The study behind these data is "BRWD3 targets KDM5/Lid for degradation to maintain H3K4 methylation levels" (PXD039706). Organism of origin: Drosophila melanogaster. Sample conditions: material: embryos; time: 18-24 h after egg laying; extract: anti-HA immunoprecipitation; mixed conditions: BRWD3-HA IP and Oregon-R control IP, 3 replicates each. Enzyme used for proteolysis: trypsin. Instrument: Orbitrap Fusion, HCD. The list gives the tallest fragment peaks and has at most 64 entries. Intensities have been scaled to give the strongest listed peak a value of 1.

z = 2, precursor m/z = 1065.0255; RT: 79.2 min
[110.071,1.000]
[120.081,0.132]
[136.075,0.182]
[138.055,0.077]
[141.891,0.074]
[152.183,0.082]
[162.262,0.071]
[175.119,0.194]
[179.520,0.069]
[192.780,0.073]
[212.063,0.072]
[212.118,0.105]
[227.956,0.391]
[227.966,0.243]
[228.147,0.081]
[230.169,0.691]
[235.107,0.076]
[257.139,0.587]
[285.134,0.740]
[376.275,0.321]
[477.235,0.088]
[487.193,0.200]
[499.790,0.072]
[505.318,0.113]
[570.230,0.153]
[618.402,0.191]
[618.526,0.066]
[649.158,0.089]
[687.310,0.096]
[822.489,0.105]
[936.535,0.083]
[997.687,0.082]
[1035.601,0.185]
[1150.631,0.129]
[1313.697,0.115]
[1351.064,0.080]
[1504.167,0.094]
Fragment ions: H immonium at 110.071; F immonium at 120.081; Y immonium at 136.075; tag ion at 230.169; internal FS at 235.107; a2 at 257.139; b2 at 285.134; y1 at 376.275; b4 at 487.193; y2 at 505.318; b5-18 at 570.230; y3 at 618.402; b6 at 687.310; y5 at 822.489; y6 at 936.535; y7 at 1035.601; y8 at 1150.631; y9 at 1313.697
Assignment: HFSDTVEYDVNGFLEK(+229.16)
Chance of being right: 0.99
Also possible: nothing close
Modified residues: a TMT 6/10/11-plex tag on K16 | Matched intensity: 71% | Backbone bonds with an ion: 11 of 15